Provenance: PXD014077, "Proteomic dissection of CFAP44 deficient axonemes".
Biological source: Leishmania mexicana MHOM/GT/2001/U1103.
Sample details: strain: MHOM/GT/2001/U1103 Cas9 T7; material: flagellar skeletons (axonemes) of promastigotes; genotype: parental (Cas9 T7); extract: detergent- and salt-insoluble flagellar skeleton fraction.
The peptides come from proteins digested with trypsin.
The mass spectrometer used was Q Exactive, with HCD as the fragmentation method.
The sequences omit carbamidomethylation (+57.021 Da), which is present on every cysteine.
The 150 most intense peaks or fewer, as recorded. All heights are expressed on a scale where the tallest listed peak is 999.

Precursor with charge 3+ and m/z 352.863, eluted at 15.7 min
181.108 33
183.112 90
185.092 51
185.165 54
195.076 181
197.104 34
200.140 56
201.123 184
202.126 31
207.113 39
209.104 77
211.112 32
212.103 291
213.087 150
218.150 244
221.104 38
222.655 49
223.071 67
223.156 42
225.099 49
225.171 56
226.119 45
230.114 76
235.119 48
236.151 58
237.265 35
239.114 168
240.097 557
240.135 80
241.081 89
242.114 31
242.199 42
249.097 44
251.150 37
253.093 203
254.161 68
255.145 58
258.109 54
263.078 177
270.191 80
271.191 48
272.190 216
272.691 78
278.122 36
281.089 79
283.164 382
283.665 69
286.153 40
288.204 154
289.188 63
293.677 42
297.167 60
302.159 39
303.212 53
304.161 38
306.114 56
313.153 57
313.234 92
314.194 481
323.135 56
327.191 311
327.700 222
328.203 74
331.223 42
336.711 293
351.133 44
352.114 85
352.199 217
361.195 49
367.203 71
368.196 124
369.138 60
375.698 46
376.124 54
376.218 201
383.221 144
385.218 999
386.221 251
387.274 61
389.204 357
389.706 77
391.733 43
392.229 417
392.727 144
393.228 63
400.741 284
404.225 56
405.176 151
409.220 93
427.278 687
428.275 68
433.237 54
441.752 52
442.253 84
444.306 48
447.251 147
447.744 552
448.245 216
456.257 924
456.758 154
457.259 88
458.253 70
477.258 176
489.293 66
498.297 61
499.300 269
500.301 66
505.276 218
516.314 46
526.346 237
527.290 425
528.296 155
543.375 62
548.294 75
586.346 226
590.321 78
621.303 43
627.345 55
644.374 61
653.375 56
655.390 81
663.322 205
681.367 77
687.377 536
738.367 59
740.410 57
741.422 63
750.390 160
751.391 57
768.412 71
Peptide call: no peptide assigned